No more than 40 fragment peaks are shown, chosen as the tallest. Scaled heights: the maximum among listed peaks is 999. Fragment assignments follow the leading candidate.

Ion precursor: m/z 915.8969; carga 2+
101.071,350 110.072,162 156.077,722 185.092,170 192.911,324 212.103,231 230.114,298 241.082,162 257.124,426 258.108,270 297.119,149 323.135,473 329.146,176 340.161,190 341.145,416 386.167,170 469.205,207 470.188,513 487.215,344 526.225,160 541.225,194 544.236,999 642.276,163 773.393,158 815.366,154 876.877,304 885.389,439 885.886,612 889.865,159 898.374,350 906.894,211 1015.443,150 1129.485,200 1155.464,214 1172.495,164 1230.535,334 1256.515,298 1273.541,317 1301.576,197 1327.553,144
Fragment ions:
156.077,y1
257.124,y2
386.167,y3
544.236,y5
815.366,y7
1172.495,y10
1273.541,y11
230.114,b2
487.215,b4
526.225,y5-H2O
1155.464,y10-NH3
1256.515,y11-NH3
212.103,b2-H2O
340.161,b3-H2O
341.145,b3-NH3
469.205,b4-H2O
470.188,b4-NH3
541.225,b5-NH3
642.276,b6-NH3
1327.553,b12-NH3
101.071,a1
906.894,precursor-H2O 2+
258.108,internal-QE
329.146,internal-QEA
110.072,H immonium
Proposed peptides:
#1 QTQEATNDQNR(cit)GTETH: medium, 80%
#2 QTQEATNDQN(deam)RGTETH: very low, 15%
These differ only in where the modification sits.
Precursor neutral mass: 1829.779 Da

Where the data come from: Material from Homo sapiens was analysed. Sample conditions: material: saliva; clinical group: healthy; fraction: 6. Dissociation method: HCD.